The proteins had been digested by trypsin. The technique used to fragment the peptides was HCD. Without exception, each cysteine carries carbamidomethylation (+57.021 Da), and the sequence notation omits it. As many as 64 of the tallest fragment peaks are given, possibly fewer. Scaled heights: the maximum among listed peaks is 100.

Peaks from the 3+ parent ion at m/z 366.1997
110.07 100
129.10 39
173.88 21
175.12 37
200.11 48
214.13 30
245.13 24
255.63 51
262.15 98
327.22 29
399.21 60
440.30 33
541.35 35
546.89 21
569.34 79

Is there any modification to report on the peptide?
Nope.

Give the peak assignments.
110.07 → H immonium
175.12 → y1
200.11 → y3++
214.13 → b2
245.13 → y2-NH3
255.63 → y4-H2O++
262.15 → y2
327.22 → b3
399.21 → y3
440.30 → b4
541.35 → a5
569.34 → b5

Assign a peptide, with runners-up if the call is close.
GRLLEEHSR
Certainty: 0.99

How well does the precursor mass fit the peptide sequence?
Expected m/z 366.2001; deviation -1.1 ppm.